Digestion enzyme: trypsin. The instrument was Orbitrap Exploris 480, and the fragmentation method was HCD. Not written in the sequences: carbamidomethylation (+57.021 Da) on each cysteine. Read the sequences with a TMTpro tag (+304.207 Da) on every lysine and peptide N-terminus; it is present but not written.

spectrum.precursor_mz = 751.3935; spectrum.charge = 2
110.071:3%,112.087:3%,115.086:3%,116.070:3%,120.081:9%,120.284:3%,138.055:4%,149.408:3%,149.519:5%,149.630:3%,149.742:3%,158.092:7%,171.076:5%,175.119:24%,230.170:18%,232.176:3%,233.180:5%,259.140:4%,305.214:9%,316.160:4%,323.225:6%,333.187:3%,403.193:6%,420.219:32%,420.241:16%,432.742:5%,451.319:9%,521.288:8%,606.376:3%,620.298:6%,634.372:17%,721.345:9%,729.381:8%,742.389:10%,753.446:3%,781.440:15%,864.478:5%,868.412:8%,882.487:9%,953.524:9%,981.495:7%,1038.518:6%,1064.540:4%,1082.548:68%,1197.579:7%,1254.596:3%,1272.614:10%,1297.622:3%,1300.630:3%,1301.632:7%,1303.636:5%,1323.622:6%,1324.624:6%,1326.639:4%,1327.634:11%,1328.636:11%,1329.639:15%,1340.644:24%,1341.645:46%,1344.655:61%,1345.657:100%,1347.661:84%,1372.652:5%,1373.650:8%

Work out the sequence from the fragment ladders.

Precursor m/z 751.3935 at 2+ works out to 1500.772 Da neutral mass.

The y-ion series, read from the C-terminus, with a start of 19.018 (water plus a proton):
y1 175.119: +156.101 = R
y3 333.187: +158.068 = a gap consistent with A + S, or G + T
y4 420.219: +87.032 = S
y6 620.298: +200.079 = a gap consistent with A + E
y7 721.345: +101.047 = T
y8 868.412: +147.067 = F
y9 981.495: +113.083 = L/I
Mass difference, last y ion to MH+: 520.28 = a gap consistent with D + T, or E + S, after taking off the terminal +304.21

Take a proton (1.007) as the start and read the b series from the N-terminus:
b1 420.241: +419.234 = D with the terminal +304.21
b2 521.288: +101.047 = T
b3 634.372: +113.084 = L/I
b4 781.440: +147.068 = F
b5 882.487: +101.047 = T
b6 953.524: +71.037 = A

Joining the ladders at b 953.524 and y 420.219: 129.04 = E

Reading, N- to C-terminus: DTLFTAES(158.068 Da)R (unresolved stretches are given as masses). Leu and Ile weigh the same, so both are written L.

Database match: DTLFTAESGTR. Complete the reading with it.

- GT: calculated 158.069, observed 158.068
Whole peptide: calculated 1500.774 Da, measured 1500.772.

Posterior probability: 99%
Peaks accounted for: {"112.09": "imm R-NH3", "120.08": "imm F", "158.09": "y1-NH3", "175.12": "y1", "259.14": "y2-NH3", "305.21": "tag ion", "316.16": "y3-NH3", "333.19": "y3", "403.19": "y4-NH3", "420.22": "y4", "420.24": "b1", "521.29": "b2", "606.38": "a3", "620.30": "y6", "634.37": "b3", "721.35": "y7", "742.39": "parent-H2O^2+", "753.45": "a4", "781.44": "b4", "864.48": "b5-H2O", "868.41": "y8", "882.49": "b5", "953.52": "b6", "981.50": "y9"}